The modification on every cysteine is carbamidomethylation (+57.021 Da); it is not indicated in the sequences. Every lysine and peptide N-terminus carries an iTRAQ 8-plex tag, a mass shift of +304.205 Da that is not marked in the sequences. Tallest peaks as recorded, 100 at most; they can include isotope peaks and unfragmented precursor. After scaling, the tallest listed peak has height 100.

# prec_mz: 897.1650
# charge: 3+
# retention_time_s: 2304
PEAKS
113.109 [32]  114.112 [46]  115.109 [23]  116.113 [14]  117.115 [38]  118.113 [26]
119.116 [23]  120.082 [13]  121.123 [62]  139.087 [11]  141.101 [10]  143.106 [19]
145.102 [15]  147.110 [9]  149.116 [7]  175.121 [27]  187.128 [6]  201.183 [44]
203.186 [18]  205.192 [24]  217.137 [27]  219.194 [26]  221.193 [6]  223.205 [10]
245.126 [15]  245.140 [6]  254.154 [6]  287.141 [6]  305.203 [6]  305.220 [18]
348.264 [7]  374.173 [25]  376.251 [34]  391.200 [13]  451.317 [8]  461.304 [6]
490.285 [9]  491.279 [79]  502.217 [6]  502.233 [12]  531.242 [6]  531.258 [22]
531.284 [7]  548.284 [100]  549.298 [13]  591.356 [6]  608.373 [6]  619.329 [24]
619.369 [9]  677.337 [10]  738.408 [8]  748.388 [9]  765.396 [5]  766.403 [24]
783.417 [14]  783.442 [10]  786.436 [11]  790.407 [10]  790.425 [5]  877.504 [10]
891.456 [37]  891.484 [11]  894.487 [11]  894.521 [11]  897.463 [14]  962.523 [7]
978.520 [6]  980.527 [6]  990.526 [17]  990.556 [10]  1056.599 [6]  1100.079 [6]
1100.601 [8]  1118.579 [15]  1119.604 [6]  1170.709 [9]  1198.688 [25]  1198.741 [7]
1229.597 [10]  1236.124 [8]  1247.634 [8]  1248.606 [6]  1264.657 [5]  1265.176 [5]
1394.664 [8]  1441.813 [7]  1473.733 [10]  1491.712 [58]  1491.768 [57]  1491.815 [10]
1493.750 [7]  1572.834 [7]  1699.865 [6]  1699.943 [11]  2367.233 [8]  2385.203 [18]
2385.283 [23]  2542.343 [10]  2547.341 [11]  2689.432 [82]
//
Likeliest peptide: ADQFKPFEQVTLEPFER
P(correct): 99%
Modifications: only the fixed ones
Theoretical neutral mass: 2688.4373 Da
Error: +13.3 ppm
Cleavages seen: 13 of 16
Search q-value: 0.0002
Precursor neutral mass: 2688.473 Da
Order taken from the database: P6-F7, P14-E16
Peak labels: 113.109 reporter ion, 114.112 reporter ion, 115.109 reporter ion, 116.113 reporter ion, 117.115 reporter ion, 118.113 reporter ion, 119.116 reporter ion, 175.121 y1, 374.173 internal-PFE, 376.251 b1, 491.279 b2, 502.233 internal-PFEQ, 531.258 y4-17, 548.284 y4, 619.329 b3, 677.337 y5, 738.408 a4, 748.388 b4-18, 766.403 b4, 786.436 b8^2, 790.407 y6, 891.456 y7, 891.484 p-17^3, 962.523 y13^2, 990.526 y8, 1100.079 y15^2, 1118.579 y9, 1170.709 a5, 1198.688 b5, 1229.597 y10-18, 1247.634 y10, 1473.733 y12-18, 1491.768 y12, 1699.943 b9, 2689.432 p

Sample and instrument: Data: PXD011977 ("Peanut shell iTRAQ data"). organism=Arachis hypogaea. The sample: run type: fraction series; material: shell; extract: high-pH reversed-phase peptide fraction; itraq channels: mixed treatment conditions. The digesting enzyme was trypsin. Source instrument: TripleTOF 5600.